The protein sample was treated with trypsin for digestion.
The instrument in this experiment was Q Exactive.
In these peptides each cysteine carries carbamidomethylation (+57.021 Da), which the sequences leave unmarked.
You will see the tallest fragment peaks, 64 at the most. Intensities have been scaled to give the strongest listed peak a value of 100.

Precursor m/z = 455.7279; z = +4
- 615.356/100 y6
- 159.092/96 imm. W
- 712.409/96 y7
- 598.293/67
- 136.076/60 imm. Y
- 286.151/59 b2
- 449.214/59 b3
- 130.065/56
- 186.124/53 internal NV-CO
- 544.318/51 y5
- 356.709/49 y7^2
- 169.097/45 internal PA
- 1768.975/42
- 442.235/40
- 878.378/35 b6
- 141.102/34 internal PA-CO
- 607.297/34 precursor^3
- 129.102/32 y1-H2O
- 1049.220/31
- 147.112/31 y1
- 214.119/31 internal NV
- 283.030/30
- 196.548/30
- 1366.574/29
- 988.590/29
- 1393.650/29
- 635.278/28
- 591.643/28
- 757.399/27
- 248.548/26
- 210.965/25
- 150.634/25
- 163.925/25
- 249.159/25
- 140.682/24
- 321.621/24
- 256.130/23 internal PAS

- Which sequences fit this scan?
  - REYWENVMPASGRPK	near certain

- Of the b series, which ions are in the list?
  b2, b3 and b6.

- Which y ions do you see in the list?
  y1, y5, y6 and y7.

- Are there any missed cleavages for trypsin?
  The sequence shows 1: after R1.

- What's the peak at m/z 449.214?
  m/z 449.214 is assigned as b3, that is, the first 3 residues (REY), charge 1+.